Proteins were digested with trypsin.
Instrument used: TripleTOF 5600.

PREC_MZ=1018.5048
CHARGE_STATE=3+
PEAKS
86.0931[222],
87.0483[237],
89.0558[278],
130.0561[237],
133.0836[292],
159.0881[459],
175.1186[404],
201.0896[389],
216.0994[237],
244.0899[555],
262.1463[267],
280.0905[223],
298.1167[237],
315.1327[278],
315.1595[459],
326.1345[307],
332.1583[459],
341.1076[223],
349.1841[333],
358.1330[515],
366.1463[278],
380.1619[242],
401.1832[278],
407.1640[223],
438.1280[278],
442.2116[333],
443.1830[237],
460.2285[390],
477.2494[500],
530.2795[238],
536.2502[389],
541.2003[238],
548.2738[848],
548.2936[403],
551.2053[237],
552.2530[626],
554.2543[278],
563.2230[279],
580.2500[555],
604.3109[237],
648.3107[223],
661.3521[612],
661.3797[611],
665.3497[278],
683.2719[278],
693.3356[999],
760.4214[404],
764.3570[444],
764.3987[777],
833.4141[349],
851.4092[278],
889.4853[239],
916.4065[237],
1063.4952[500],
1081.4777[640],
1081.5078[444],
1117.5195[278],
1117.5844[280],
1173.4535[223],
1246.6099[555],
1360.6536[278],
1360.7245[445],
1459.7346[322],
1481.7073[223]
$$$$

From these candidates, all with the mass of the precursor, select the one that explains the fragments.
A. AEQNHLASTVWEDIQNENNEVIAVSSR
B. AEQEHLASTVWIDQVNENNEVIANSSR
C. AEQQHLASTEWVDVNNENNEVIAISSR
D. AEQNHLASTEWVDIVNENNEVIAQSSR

The answer is D, AEQNHLASTEWVDIVNENNEVIAQSSR. Matched b and y ion counts: 10 for A, 4 for B, 5 for C and 18 for D.

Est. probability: 0.99
Peak labels: 175.1186 -> y1 | 201.0896 -> b2 | 216.0994 -> QS internal | 262.1463 -> y2 | 332.1583 -> y3-NH3 | 349.1841 -> y3 | 401.1832 -> WVD internal | 443.1830 -> b4 | 477.2494 -> y4 | 548.2738 -> y5 | 552.2530 -> a5 | 563.2230 -> b5-NH3 | 580.2500 -> b5 | 661.3521 -> y6 | 693.3356 -> b6 | 760.4214 -> y7 | 764.3570 -> b7 | 851.4092 -> b8 | 889.4853 -> y8 | 1063.4952 -> b10-H2O | 1081.4777 -> b10 | 1246.6099 -> y11 | 1360.6536 -> y12 | 1459.7346 -> y13